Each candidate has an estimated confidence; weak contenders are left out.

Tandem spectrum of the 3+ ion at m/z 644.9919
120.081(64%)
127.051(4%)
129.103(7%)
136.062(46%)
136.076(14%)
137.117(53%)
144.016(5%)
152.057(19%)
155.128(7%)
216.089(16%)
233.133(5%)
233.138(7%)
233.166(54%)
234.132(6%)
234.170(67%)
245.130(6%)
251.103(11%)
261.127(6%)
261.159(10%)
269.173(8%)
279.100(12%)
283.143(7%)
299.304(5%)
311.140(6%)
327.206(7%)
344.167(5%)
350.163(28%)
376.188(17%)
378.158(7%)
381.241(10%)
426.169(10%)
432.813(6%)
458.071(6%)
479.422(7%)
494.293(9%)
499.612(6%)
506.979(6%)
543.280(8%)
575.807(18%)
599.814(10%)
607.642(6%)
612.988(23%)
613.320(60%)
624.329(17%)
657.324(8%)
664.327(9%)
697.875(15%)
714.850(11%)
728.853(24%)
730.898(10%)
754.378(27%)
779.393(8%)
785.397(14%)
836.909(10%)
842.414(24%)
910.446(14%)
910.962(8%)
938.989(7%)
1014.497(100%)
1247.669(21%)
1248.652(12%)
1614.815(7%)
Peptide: LFDYFPK(+8)PYPNSEAAR(+10), 0.99
Modified residues: a heavy SILAC label on K7 and a heavy SILAC label on R16 | Theoretical neutral mass: 1931.9537 Da | Error: +0.1 ppm | Cleavages seen: 11 of 15 | Protein match: Cytochrome c1, heme protein, mitochondrial (CYC1, P08574) | Residues: 171-186 | Protein's organism: Homo sapiens | Stretches of unproven order: P8-Y9, S12-E13, A14-R16
Identified fragments: 120.081 [imm(F)], 136.076 [imm(Y)], 233.166 [a2], 261.159 [b2], 327.206 [y3], 376.188 [b3], 381.241 [internal FPK(+8)], 426.169 [internal FDY], 494.293 [internal PK(+8)PY], 543.280 [y5], 575.807 [y10 2+], 624.329 [y11 2+], 657.324 [y6], 697.875 [y12 2+], 754.378 [y7], 779.393 [y13 2+], 836.909 [y14 2+], 910.446 [y15 2+], 910.962 [y15 2+ 13C], 1014.497 [y9], 1247.669 [y11], 1248.652 [y11 13C]

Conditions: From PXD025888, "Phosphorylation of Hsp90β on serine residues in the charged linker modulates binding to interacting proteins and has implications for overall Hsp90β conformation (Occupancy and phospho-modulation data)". The sample is from Homo sapiens. Instrument = Orbitrap Fusion.